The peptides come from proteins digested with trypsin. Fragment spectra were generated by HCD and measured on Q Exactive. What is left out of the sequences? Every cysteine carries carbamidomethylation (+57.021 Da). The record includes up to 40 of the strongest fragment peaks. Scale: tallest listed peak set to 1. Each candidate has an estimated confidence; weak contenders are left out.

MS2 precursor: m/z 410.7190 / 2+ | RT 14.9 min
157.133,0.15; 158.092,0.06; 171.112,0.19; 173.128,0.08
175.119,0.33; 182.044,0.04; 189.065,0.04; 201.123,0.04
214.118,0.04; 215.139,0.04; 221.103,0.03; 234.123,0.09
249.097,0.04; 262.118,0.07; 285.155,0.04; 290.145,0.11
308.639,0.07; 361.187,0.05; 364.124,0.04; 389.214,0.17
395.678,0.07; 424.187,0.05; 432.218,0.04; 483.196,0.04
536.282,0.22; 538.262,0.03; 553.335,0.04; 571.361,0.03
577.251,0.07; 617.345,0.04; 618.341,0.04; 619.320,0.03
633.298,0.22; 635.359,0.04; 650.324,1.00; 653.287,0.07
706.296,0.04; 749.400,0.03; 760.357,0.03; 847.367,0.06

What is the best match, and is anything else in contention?
AVNFVDR, confident

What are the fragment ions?
175.119 y1
290.145 y2
389.214 y3
536.282 y4
650.324 y5
171.112 b2
285.155 b3
432.218 b4
158.092 y1-NH3
633.298 y5-NH3
214.118 internal-VN
234.123 internal-NF-CO
262.118 internal-NF
361.187 internal-VNF

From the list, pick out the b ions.
b2, b3 and b4.

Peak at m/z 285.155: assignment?
Ion b3 is the peak at m/z 285.155: the first 3 residues (AVN), charge 1+.